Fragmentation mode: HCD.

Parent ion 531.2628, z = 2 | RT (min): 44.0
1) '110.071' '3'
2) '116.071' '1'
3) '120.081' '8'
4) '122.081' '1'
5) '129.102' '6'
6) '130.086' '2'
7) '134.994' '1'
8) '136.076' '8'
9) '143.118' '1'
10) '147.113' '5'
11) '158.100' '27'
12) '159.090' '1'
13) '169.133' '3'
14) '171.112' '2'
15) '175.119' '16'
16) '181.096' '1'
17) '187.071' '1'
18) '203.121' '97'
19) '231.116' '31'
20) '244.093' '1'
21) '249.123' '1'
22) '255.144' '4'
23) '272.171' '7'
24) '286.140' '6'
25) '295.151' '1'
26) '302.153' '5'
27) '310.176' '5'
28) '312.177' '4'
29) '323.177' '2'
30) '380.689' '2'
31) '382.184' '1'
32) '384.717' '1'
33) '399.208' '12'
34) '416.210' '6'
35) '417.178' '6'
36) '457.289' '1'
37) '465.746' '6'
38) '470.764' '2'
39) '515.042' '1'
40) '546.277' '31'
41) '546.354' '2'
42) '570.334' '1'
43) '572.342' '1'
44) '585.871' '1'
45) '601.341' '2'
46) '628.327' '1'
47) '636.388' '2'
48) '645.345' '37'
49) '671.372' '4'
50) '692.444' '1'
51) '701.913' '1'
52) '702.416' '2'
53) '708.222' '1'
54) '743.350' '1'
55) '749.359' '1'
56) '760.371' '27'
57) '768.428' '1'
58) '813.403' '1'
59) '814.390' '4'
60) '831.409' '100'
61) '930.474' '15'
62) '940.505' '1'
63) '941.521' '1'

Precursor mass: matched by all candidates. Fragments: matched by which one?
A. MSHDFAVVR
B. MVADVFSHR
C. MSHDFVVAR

Candidate B: MVADVFSHR. Ion matches (b and y): 3 for A, 15 for B and 3 for C.

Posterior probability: 99%
Annotation: 175.119 is y1, 312.177 is y2, 399.208 is y3, 546.277 is y4, 645.345 is y5, 323.177 is y5^2, 760.371 is y6, 380.689 is y6^2, 831.409 is y7, 416.210 is y7^2, 930.474 is y8, 465.746 is y8^2, 231.116 is b2, 302.153 is b3, 417.178 is b4, 295.151 is y2-NH3, 382.184 is y3-NH3, 743.350 is y6-NH3, 813.403 is y7-H2O, 814.390 is y7-NH3, 203.121 is a2, 143.118 is int. VA-CO, 171.112 is int. VA, 187.071 is int. AD, 286.140 is int. VAD, 110.071 is imm H, 120.081 is imm F